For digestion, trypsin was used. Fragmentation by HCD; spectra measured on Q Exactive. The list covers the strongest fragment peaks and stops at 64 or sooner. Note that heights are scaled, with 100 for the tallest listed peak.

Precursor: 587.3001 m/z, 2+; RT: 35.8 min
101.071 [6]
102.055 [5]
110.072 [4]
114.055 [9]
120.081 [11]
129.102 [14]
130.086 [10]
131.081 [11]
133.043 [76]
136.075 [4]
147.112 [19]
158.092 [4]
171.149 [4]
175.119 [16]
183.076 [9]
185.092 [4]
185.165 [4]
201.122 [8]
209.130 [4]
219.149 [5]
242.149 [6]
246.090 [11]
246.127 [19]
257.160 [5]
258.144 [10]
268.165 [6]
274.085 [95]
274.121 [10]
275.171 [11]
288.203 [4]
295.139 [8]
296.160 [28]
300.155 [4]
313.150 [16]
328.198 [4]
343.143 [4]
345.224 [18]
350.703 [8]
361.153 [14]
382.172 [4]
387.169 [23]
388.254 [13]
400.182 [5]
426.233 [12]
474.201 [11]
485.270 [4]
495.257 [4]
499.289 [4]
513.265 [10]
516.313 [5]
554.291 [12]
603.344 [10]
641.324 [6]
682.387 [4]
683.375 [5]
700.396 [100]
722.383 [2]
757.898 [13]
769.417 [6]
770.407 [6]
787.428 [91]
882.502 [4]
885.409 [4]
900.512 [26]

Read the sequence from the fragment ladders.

Precursor m/z 587.3001, charge 2+, neutral mass 1172.586 Da.

Here is the y series, read from the C-terminus and starting from water plus a proton (19.018):
y1 147.112: +128.094 = K
y2 275.171: +128.059 = Q
y3 388.254: +113.083 = L/I
y4 516.313: +128.059 = Q
y5 603.344: +87.031 = S
y6 700.396: +97.052 = P
y7 787.428: +87.032 = S
y8 900.512: +113.084 = L/I
What remains between the final y ion and the whole peptide (MH+)? 273.08 = an unread stretch

b ladder from the N-terminus, baseline proton = 1.007:
b1 114.055: +113.048 = A with the terminal +42.01
b2 274.085: +160.030 = C(+57.02)
b3 387.169: +113.084 = L/I
b4 474.201: +87.032 = S

The peptide assignment is [Acetyl]-AC[Carbamidomethyl]LSPSQLQK, for which the calculated mass is 1172.586 Da. The steps do not tell L from I, so the letters chosen there are not shown by the ladders.

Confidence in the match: 0.99
Assigned peaks: 101.071 [Q immonium] | 114.055 [b1] | 129.102 [y1-H2O] | 130.086 [y1-NH3] | 133.043 [C(cam) immonium] | 147.112 [y1] | 185.092 [int(SP)] | 201.122 [int(LS)] | 242.149 [int(QL)] | 246.090 [a2] | 246.127 [int(C[Carbamidomethyl]L-CO)] | 257.160 [y2-H2O] | 258.144 [y2-NH3] | 274.085 [b2] | 274.121 [int(C[Carbamidomethyl]L)] | 275.171 [y2] | 295.139 [int(PSQ-H2O)] | 313.150 [int(PSQ)] | 343.143 [int(C[Carbamidomethyl]LS-H2O)] | 350.703 [y6(2+)] | 361.153 [int(C[Carbamidomethyl]LS)] | 387.169 [b3] | 388.254 [y3] | 400.182 [int(SPSQ)] | 426.233 [int(PSQL)] | 474.201 [b4] | 499.289 [y4-NH3] | 516.313 [y4] | 554.291 [int(PSQLQ)] | 603.344 [y5] | 682.387 [y6-H2O] | 683.375 [y6-NH3] | 700.396 [y6] | 769.417 [y7-H2O] | 770.407 [y7-NH3] | 787.428 [y7] | 882.502 [y8-H2O] | 900.512 [y8]